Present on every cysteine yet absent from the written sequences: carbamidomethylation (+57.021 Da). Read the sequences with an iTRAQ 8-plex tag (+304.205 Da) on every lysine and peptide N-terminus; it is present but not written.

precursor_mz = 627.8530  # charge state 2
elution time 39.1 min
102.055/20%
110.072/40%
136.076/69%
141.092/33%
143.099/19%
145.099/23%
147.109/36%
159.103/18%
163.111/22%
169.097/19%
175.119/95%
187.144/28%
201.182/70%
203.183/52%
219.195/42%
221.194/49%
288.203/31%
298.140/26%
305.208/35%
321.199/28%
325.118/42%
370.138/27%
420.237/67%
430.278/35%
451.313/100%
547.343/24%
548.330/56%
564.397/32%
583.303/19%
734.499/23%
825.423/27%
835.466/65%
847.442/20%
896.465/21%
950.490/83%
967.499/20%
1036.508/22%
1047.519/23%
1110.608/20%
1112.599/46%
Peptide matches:
1. DYLEAAIR | confident, 99%
Modified residues: only the fixed ones | Molecular formula: C49[13C]7H91N14[15N]O17 | Precursor error: -0.6 ppm | Backbone bonds with an ion: 6 of 7 | From protein: RNA helicase (C7M84_010428, A0A423T422) | Protein positions: 268-275 | Protein's organism: Penaeus vannamei | Order not shown by the fragments: L3-E4
Peak identities:
- 102.06: immonium E
- 136.08: immonium Y
- 175.12: y1
- 288.20: y2
- 420.24: b1
- 430.28: y4
- 583.30: b2
- 825.42: b4
- 835.47: y7
- 896.47: b5
- 967.50: b6

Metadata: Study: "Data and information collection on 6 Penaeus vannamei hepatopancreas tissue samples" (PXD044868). Sample source (organism): Penaeus vannamei. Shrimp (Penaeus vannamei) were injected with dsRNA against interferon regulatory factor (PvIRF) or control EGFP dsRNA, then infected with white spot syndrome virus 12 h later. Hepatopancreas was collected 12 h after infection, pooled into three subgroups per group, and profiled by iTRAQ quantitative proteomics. Conditions of this sample: material: hepatopancreas; treatment: white spot syndrome virus infection; time: 12 h post infection. Proteins were cut into peptides with trypsin. Spectrometer: Q Exactive HF.